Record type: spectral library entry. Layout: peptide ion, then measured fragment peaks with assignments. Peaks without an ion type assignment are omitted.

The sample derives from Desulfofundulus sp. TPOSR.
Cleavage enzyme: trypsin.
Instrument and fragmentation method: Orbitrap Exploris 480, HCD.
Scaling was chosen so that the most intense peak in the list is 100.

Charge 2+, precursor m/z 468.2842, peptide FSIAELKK
(120.081 100) "Imm-F"
(129.103 17) "y1-H2O"
(147.113 10) "y1"
(207.114 43) "a2"
(235.109 23) "b2"
(242.188 8) "internal LK"
(275.210 11) "y2"
(314.173 9) "internal IAE"
(388.295 8) "y3"
(394.748 6) "y7(2+)"
(517.334 7) "y4"
(588.375 43) "y5"
(701.461 30) "y6"
(788.489 35) "y7"
Match probability: 99%

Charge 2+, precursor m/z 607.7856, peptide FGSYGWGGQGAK
(101.071 11) "Imm-Q"
(120.081 79) "Imm-F"
(129.066 2) "internal GA"
(129.103 23) "y1-H2O"
(130.087 5) "y1-NH3"
(136.076 28) "Imm-Y"
(145.061 3) "internal GS"
(147.113 9) "y1"
(159.092 7) "Imm-W"
(177.103 14) "a2"
(186.088 3) "internal GQ"
(201.124 2) "y2-NH3"
(205.098 43) "b2"
(223.109 20) "internal SY-CO"
(244.109 3) "internal GW"
(251.103 5) "internal SY"
(264.135 4) "a3"
(274.120 12) "b3-H2O"
(275.172 11) "y3"
(290.115 7) "internal GSY-H2O"
(292.130 24) "b3"
(308.125 3) "internal GSY"
(403.231 3) "y4"
(460.251 10) "y5"
(462.224 2) "y9(2+)"
(496.737 4) "y10-H2O(2+)"
(500.251 3) "y6-NH3"
(517.275 55) "y6"
(703.356 34) "y7"
(743.351 3) "y8-NH3"
(760.377 100) "y8"
(923.442 30) "y9"
(1010.474 23) "y10"
(1049.489 3) "y11-H2O"
(1050.471 2) "y11-NH3"
(1067.495 30) "y11"
Match probability: 99%

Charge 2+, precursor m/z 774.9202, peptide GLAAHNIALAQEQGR
(101.072 3) "Imm-Q"
(110.072 27) "Imm-H"
(143.119 8) "a2"
(171.113 14) "b2"
(175.120 7) "y1"
(181.110 2) "internal AH-CO"
(185.130 3) "internal LA"
(209.104 6) "internal AH"
(232.142 6) "y2"
(242.151 29) "b3"
(252.110 12) "internal HN"
(280.143 2) "internal AAH"
(285.196 4) "a4"
(313.190 7) "b4"
(323.149 5) "internal AHN"
(360.202 13) "y3"
(365.197 3) "internal HNI"
(422.253 30) "b9-H2O(2+)"
(436.232 9) "internal AHNI"
(450.248 34) "b5"
(489.249 10) "y4"
(536.297 4) "a6"
(547.267 8) "b6-NH3"
(564.291 36) "b6"
(609.820 3) "y11-H2O(2+)"
(610.316 7) "y11-NH3(2+)"
(617.301 15) "y5"
(618.829 68) "y11(2+)"
(645.835 3) "y12-NH3(2+)"
(654.350 21) "y12(2+)"
(659.357 2) "b13(2+)"
(660.354 8) "b7-NH3"
(677.377 29) "b7"
(681.358 4) "y13-NH3(2+)"
(688.340 45) "y6"
(689.868 20) "y13(2+)"
(731.386 4) "b8-NH3"
(746.404 4) "y14(2+)"
(748.414 19) "b8"
(765.911 11) "parent-H2O(2+)"
(766.407 34) "parent-NH3(2+)"
(801.425 37) "y7"
(855.429 2) "y8-NH3"
(861.498 16) "b9"
(872.462 100) "y8"
(932.527 9) "b10"
(985.547 56) "y9"
(1060.594 5) "b11"
(1082.563 6) "y10-NH3"
(1099.590 95) "y10"
(1236.648 38) "y11"
(1307.688 10) "y12"
(1378.739 4) "y13"
Match probability: 99%

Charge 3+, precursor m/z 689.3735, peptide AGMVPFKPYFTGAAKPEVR
(101.071 7) "a2"
(102.056 10) "Imm-E"
(104.053 52) "Imm-M"
(120.082 17) "Imm-F"
(136.076 21) "Imm-Y"
(175.120 15) "y1"
(260.107 52) "b3"
(271.180 9) "internal AAK"
(274.189 19) "y2"
(331.182 14) "a4"
(359.177 12) "b4"
(373.226 20) "internal PFK"
(414.239 6) "y8(2+)"
(500.282 27) "y4"
(538.299 12) "y10(2+)"
(628.383 13) "y5"
(633.343 7) "internal PFKPY"
(668.360 47) "y12(2+)"
(699.420 15) "y6"
(732.401 35) "y13(2+)"
(827.482 25) "y8"
(854.470 100) "y15(2+)"
(928.530 13) "y9"
(1335.704 58) "y12"
Match probability: 99%